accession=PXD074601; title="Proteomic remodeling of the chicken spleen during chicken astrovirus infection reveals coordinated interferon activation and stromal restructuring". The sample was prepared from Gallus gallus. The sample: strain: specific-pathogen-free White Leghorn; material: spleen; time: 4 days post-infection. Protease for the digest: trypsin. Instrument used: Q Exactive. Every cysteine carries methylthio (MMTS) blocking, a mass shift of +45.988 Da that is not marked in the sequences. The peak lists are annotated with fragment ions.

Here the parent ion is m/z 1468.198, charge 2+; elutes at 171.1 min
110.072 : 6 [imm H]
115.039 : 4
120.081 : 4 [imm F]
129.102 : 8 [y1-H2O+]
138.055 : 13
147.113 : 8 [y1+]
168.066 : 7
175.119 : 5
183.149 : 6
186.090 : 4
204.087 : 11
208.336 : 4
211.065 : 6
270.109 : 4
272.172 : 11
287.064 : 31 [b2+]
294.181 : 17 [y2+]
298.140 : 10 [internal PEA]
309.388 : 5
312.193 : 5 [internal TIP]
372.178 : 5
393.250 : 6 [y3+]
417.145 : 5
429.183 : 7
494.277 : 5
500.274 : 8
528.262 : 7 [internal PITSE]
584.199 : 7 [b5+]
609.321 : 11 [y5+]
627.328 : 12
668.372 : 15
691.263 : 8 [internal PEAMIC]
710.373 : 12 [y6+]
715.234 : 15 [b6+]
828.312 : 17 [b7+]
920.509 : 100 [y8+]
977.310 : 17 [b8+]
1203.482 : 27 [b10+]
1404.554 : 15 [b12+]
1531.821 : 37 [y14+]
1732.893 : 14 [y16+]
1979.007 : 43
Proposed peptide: HCPEAMICIISNPVNSTIPITSEVFK (confidence 99%)
Modified residues: only the fixed ones
Molecular formula: C127H207N31O38S5
Monoisotopic mass: 2934.3822 Da
Intensity explained: 68%
Protein: Malate dehydrogenase (MDH2, E1BVT3)
Residues: 130-155
Protein's organism: Gallus gallus
Neutral mass: 2934.381 Da
Order not fixed by the main ion series: H1-C2, P3-A5, S11-N12, P13-I18, P19-I20, S22-E23